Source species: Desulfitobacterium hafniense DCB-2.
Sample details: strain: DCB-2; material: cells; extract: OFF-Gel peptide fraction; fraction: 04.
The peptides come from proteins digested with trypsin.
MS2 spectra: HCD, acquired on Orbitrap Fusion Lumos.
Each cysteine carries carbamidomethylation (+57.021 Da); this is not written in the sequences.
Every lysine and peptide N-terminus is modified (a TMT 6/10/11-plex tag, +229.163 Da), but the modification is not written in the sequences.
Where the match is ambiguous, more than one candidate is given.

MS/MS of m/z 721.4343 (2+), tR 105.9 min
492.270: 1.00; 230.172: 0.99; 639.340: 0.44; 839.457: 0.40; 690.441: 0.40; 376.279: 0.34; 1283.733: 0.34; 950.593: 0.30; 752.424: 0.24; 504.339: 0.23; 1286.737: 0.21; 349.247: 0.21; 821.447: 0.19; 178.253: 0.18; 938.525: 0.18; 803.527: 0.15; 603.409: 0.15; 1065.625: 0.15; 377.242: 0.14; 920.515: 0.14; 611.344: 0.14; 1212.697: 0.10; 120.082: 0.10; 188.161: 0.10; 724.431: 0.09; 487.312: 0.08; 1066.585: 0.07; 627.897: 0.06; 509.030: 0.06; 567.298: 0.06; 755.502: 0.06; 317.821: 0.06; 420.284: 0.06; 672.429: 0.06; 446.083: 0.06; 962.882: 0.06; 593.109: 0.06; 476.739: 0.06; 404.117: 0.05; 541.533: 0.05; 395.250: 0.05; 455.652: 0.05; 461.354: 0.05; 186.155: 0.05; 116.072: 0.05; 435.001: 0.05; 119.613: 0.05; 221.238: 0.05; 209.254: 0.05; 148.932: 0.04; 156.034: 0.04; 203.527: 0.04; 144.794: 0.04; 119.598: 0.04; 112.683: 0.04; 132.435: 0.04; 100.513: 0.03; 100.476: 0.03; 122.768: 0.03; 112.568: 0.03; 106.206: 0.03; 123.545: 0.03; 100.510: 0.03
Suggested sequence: FDFLSVQK
Estimated confidence: near certain
Theoretical neutral mass: 1440.8382 Da; Intensity explained: 70%; Cleavages seen: 7 of 7; Source protein: Chromosome partition protein Smc (smc, B8FRR8); Protein positions: 1011-1018; Organism: Desulfitobacterium hafniense; Observed mass: 1440.854 Da; Stretches of unproven order: none
Matched peaks: y1 = 376.279, y2 = 504.339, y3 = 603.409, y4 = 690.441, y5 = 803.527, y6 = 950.593, y7 = 1065.625, b1 = 377.242, b2 = 492.270, b3 = 639.340, b4 = 752.424, b5 = 839.457, b6 = 938.525, b7 = 1066.585, y2-NH3 = 487.312, y4-H2O = 672.429, b5-H2O = 821.447, b6-H2O = 920.515, a1 = 349.247, a3 = 611.344, a4 = 724.431, imm(F) = 120.082, whole tag = 230.172